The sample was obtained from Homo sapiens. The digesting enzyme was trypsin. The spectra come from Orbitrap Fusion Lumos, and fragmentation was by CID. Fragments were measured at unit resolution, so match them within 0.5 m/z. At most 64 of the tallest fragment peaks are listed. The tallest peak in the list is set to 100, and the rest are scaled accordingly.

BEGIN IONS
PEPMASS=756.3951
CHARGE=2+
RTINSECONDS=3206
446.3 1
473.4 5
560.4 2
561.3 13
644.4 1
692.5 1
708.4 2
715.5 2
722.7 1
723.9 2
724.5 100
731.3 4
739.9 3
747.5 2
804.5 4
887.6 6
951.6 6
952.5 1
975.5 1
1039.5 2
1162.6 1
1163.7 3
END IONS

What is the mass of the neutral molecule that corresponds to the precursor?
1510.776 Da, found by subtracting 1.00728 from the m/z and multiplying the difference by 2.

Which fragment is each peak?
ion	m/z
y2 +PK[TMT6plex]	473.4
y3 +S	560.4
y5 +PF	804.5
y6 +M[Oxidation]	951.6
b2 +[TMT6plex]-SE	446.3
b3 +D	561.3
b4 +M[Oxidation]	708.4
b6 +PF	952.5
b7 +S	1039.5
p-H2O++	747.5

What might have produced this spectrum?
[TMT6plex]-SEDM[Oxidation]PFSPK[TMT6plex]
Confidence in the match: 0.99
Other candidates: -

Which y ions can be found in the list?
y2, y3, y5 and y6.

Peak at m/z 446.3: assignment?
m/z 446.3 is due to b2, that is, the first 2 residues (SE), charge 1+.